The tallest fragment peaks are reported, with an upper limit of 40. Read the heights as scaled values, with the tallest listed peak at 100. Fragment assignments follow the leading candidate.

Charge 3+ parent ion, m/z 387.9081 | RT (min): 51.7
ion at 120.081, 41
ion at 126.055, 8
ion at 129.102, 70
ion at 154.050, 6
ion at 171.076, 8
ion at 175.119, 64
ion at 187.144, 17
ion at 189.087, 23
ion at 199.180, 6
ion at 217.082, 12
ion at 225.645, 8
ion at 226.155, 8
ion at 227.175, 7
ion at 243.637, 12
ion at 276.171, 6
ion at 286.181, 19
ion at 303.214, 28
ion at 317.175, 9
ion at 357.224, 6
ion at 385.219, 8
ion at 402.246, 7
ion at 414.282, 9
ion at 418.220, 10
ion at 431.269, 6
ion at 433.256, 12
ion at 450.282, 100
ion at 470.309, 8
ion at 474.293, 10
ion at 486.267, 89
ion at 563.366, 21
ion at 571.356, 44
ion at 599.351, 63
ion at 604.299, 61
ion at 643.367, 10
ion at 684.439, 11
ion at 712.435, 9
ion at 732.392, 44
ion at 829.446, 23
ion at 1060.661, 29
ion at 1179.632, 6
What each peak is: y3 at 450.282, b4 at 486.267, y1 at 175.119, b5 at 599.351, a5 at 571.356, F immonium at 120.081, y8 at 1060.661, y2 at 303.214, y4 at 563.366, a2 at 187.144, b4++ at 243.637, y3-NH3 at 433.256, a6 at 684.439, y7++ at 474.293, b6 at 712.435, y3++ at 225.645, int. LRD at 385.219, int. LI at 227.175, int. LI-CO at 199.180, int. FK at 276.171
Possible peptides:
#1 TLRDLIFKR, 0.99
PTMs: none; Molecular formula: C53H92N16O13; Calculated mass: 1160.7030 Da; Intensity explained: 62%; Backbone bonds with an ion: 7 of 8; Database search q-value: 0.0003; Order not shown by the fragments: R3-D4

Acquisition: Species sampled: Homo sapiens. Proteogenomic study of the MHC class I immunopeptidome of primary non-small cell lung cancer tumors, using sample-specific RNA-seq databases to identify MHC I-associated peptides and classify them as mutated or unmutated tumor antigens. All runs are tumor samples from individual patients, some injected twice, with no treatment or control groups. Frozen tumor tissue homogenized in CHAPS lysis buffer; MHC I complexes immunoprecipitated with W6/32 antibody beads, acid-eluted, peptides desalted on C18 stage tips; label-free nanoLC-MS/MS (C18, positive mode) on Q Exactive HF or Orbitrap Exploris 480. Sample conditions: material: lung tumor tissue; clinical group: non-small cell lung carcinoma; extract: MHC class I immunoprecipitation (W6/32), eluted peptides. Which protease was used? None; the peptides were measured undigested.